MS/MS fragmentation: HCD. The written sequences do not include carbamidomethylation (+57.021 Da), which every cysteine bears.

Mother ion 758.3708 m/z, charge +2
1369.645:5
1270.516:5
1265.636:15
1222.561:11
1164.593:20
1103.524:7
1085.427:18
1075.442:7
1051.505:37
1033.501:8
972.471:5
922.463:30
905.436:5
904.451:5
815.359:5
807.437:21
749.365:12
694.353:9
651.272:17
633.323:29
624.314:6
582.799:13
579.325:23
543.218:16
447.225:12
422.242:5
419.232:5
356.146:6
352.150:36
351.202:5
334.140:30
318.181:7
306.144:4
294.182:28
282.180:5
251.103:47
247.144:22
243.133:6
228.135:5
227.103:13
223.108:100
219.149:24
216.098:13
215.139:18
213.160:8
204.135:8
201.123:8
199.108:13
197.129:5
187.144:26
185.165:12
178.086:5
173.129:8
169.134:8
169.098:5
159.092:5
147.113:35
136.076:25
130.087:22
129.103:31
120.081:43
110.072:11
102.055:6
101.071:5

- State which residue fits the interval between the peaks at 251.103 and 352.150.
  Taking the difference yields 101.047, in agreement with threonine (T), residue mass 101.048.

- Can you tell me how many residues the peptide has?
  12 residues long.

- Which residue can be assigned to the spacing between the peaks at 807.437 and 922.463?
  The gap equals 115.026 and corresponds to aspartate (D), which has a residue mass of 115.027.

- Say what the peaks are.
  y1 +K (147.113), y2 +F (294.182), y4 +RE (579.325), y5 +D (694.353), y6 +L (807.437), y7 +D (922.463), y8 +E (1051.505), y9 +L (1164.593), y9^2 (582.799), y10 +T (1265.636), y10^2 (633.323), b2 +SY (251.103), b3 +T (352.150), b10 (1222.561), y1-H2O (129.103), y1-NH3 (130.087), y7-H2O (904.451), y7-NH3 (905.436), y8-H2O (1033.501), y10-H2O^2 (624.314), b3-H2O (334.140), b4-H2O (447.225), a2 (223.108), parent-H2O^2 (749.365), internal TL-CO (187.144), internal TL-H2O (197.129), internal TL (215.139), internal LE (243.133), imm. E (102.055), imm. F (120.081), imm. Y (136.076)

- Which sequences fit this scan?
  SYTLEDLDREFK (99%)